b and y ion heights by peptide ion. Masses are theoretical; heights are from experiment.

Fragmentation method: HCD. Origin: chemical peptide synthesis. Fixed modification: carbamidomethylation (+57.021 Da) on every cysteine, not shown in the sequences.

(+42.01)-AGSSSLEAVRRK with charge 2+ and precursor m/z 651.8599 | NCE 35
{171.08, 0.68} <b2>
{258.11, 0.98} <b3>
{303.21, 0.31} <y2>
{345.14, 0.13} <b4>
{379.74, 0.04} <y6++>
{432.17, 0.11} <b5>
{436.28, 0.09} <y7++>
{479.79, 0.11} <y8++>
{523.31, 0.12} <y9++>
{545.26, 0.08} <b6>
{566.83, 0.19} <y10++>
{578.81, 1.00} <b11++>
{595.34, 0.27} <y11++>
{629.42, 0.15} <y5>
{674.30, 0.06} <b7>
{745.34, 0.04} <b8>
{758.46, 0.08} <y6>
{871.55, 0.05} <y7>
{958.58, 0.10} <y8>
{1000.51, 0.20} <b10>
{1045.61, 0.08} <y9>
{1189.66, 0.03} <y11>

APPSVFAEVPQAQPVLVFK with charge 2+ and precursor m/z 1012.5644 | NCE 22
{147.11, 0.01} <y1>
{169.10, 0.05} <b2>
{294.18, 0.11} <y2>
{353.18, 0.01} <b4>
{393.25, 0.05} <y3>
{452.25, 0.11} <b5>
{506.33, 0.02} <y4>
{599.32, 0.12} <b6>
{670.36, 0.14} <b7>
{702.45, 0.13} <y6>
{799.40, 0.17} <b8>
{898.47, 0.89} <b9>
{928.52, 0.09} <y17++>
{977.05, 0.14} <y18++>
{1126.66, 1.00} <y10>
{1225.73, 0.18} <y11>
{1322.67, 0.12} <b13>
{1354.77, 0.08} <y12>
{1425.81, 0.10} <y13>
{1572.88, 0.15} <y14>
{1631.88, 0.02} <b16>
{1730.95, 0.05} <b17>
{1856.03, 0.03} <y17>

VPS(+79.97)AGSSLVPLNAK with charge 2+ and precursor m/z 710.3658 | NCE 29
{147.11, 0.08} <y1>
{197.13, 0.09} <b2>
{218.15, 0.07} <y2>
{332.19, 0.08} <y3>
{364.13, 0.06} <b3>
{435.16, 0.02} <b4>
{445.28, 0.02} <y4>
{492.19, 0.04} <b5>
{542.33, 1.00} <y5>
{579.22, 0.02} <b6>
{641.40, 0.16} <y6>
{660.83, 0.56} <y13++>
{754.48, 0.07} <y7>
{779.33, 0.06} <b8>
{841.51, 0.12} <y8>
{878.40, 0.19} <b9>
{928.55, 0.11} <y9>
{985.57, 0.14} <y10>
{1056.60, 0.07} <y11>
{1088.54, 0.02} <b11>
{1223.60, 0.07} <y12>

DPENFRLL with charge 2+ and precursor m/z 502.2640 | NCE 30
{132.10, 0.36} <y1>
{213.09, 0.47} <b2>
{245.19, 0.14} <y2>
{342.13, 0.21} <b3>
{380.17, 0.11} <b6++>
{401.29, 0.26} <y3>
{444.75, 0.88} <y7++>
{456.17, 0.06} <b4>
{548.36, 0.40} <y4>
{603.24, 0.02} <b5>
{662.40, 1.00} <y5>
{759.34, 0.06} <b6>
{791.44, 0.83} <y6>
{872.43, 0.05} <b7>
{888.49, 0.03} <y7>

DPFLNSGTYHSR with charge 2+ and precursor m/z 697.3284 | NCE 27
{175.12, 0.05} <y1>
{213.09, 0.21} <b2>
{262.15, 0.12} <y2>
{360.16, 0.80} <b3>
{399.21, 0.11} <y3>
{461.21, 0.06} <y8++>
{473.24, 0.25} <b4>
{517.75, 0.11} <y9++>
{562.27, 0.08} <y4>
{587.28, 0.11} <b5>
{591.29, 0.20} <y10++>
{639.81, 0.80} <y11++>
{663.32, 0.07} <y5>
{674.31, 0.06} <b6>
{720.34, 0.29} <y6>
{807.37, 0.39} <y7>
{832.38, 0.01} <b8>
{921.42, 1.00} <y8>
{1034.50, 0.40} <y9>
{1132.51, 0.03} <b10>
{1181.57, 0.14} <y10>

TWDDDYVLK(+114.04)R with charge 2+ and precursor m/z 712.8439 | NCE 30
{175.12, 0.14} <y1>
{288.13, 0.36} <b2>
{403.16, 0.07} <b3>
{417.26, 0.13} <y2>
{530.34, 0.26} <y3>
{629.41, 0.25} <y4>
{662.32, 0.05} <y9++>
{792.47, 0.26} <y5>
{907.50, 0.18} <y6>
{1022.53, 0.27} <y7>
{1137.55, 1.00} <y8>

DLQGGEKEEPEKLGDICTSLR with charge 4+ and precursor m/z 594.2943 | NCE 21
{229.12, 0.26} <b2>
{238.65, 0.03} <y4++>
{318.66, 0.06} <y5++>
{357.18, 0.13} <b3>
{375.24, 0.06} <y3>
{463.58, 0.13} <y12+++>
{476.28, 0.29} <y4>
{493.72, 0.13} <b9++>
{636.31, 0.13} <y5>
{654.33, 0.10} <y17+++>
{673.33, 1.00} <y18+++>
{694.86, 0.35} <y12++>
{716.02, 0.90} <y19+++>
{813.39, 0.16} <b15++>
{857.40, 0.03} <b8>
{869.93, 0.10} <b16++>
{986.44, 0.10} <b9>

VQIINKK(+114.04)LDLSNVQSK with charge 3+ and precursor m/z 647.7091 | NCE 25
{147.11, 0.02} <y1>
{228.13, 0.41} <b2>
{234.14, 0.03} <y2>
{341.22, 0.09} <b3>
{362.20, 0.02} <y3>
{454.30, 0.02} <b4>
{461.27, 0.02} <y4>
{469.79, 0.01} <b7++>
{526.33, 0.03} <b8++>
{568.35, 0.01} <b5>
{575.31, 0.03} <y5>
{583.85, 0.04} <b9++>
{623.34, 0.02} <y10++>
{640.39, 0.03} <b10++>
{662.35, 0.12} <y6>
{687.39, 0.05} <y11++>
{744.41, 0.20} <y12++>
{775.43, 0.10} <y7>
{800.95, 0.46} <y13++>
{854.49, 0.02} <b14++>
{857.50, 1.00} <y14++>
{890.46, 0.15} <y8>
{921.53, 0.05} <y15++>
{1003.54, 0.06} <y9>
{1245.68, 0.03} <y10>

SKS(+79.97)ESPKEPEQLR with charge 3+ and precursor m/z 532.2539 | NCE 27
{175.12, 0.05} <y1>
{216.13, 0.38} <b2>
{288.20, 0.04} <y2>
{321.68, 0.50} <y5++>
{386.20, 0.04} <y6++>
{416.26, 0.07} <y3>
{450.25, 0.02} <y7++>
{477.20, 0.06} <b8++>
{498.78, 0.20} <y8++>
{542.29, 0.17} <y9++>
{545.30, 0.06} <y4>
{599.21, 0.01} <b5>
{606.81, 0.17} <y10++>
{642.36, 1.00} <y5>
{771.40, 0.21} <y6>
{824.35, 0.03} <b7>
{899.49, 0.03} <y7>
{996.55, 0.02} <y8>

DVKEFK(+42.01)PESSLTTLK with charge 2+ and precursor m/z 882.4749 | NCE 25
{147.11, 0.04} <y1>
{260.20, 0.04} <y2>
{343.20, 0.07} <b3>
{361.24, 0.05} <y3>
{462.29, 0.05} <y4>
{472.24, 0.20} <b4>
{619.31, 0.14} <b5>
{662.41, 0.01} <y6>
{749.44, 0.04} <y7>
{775.43, 0.65} <y13++>
{789.41, 0.52} <b6>
{809.42, 0.01} <b14++>
{824.96, 0.43} <y14++>
{878.48, 0.01} <y8>
{975.54, 1.00} <y9>
{1015.51, 0.03} <b8>
{1145.64, 0.29} <y10>
{1189.57, 0.01} <b10>
{1292.71, 0.32} <y11>
{1302.66, 0.01} <b11>
{1421.75, 0.29} <y12>
{1504.75, 0.03} <b13>
{1549.85, 0.01} <y13>
{1617.84, 0.03} <b14>